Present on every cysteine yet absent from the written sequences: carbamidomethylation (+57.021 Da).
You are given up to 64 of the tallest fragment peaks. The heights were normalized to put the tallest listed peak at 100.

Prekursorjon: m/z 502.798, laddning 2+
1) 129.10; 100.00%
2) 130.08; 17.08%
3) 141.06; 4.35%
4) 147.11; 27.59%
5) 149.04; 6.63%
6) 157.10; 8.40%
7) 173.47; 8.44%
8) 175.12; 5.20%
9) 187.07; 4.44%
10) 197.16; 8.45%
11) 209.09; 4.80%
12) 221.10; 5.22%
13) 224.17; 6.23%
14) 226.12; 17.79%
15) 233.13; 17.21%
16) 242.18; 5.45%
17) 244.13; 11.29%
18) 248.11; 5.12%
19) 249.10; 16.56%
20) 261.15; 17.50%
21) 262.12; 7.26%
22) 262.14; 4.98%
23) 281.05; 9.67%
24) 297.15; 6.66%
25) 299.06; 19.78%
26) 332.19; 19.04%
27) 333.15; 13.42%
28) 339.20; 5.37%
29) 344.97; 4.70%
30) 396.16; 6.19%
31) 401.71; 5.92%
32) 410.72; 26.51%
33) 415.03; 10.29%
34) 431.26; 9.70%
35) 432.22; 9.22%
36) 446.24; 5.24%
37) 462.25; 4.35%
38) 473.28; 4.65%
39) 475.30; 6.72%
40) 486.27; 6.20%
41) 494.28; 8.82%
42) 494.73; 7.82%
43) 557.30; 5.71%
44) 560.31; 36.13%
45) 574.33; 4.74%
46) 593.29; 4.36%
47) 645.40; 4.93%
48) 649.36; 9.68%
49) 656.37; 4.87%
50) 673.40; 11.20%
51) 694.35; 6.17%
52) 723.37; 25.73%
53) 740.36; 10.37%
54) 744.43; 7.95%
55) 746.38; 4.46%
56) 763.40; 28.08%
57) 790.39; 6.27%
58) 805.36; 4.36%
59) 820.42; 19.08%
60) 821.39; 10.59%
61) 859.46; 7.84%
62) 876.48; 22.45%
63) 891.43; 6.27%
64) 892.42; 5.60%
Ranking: {"KLNFAVANK": 0.99}
Bond coverage: 7 of 8
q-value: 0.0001
Observed mass: 1003.581 Da
Assignments: y(1) 147.11, y(2) 261.15, y(3) 332.19, y(4) 431.26, y(6) 649.36, y(7) 763.40, y(8) 876.48, b(2) 242.18, b(5) 574.33, b(6) 673.40, b(7) 744.43, y(1)-H2O 129.10, y(1)-NH3 130.08, y(2)-NH3 244.13, y(7)-NH3 746.38, y(8)-NH3 859.46, b(2)-H2O 224.17, b(3)-NH3 339.20, b(4)-NH3 486.27, b(5)-NH3 557.30, b(6)-NH3 656.37, a(6) 645.40, precursor-NH3++ 494.28, internal-NFA 333.15, internal-NFAV 432.22, internal-LNFA 446.24
Looks chimeric with: ADPYSVQAR, 2+, precursor 503.75. Ions: y(1) 175.12, b(2) 187.07, y(4) 473.28, y(5) 560.31, y(6) 723.37, y(7) 820.42

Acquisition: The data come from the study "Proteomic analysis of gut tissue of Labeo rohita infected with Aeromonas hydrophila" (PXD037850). The material is from Labeo rohita. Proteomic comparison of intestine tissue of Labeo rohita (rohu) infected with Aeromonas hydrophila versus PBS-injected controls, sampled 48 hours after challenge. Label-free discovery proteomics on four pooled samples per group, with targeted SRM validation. Sample details: material: intestine tissue; treatment: vehicle (PBS injection); time: 48 hours post infection. Proteins were subjected to digestion with trypsin. Instrument: Orbitrap Fusion, HCD.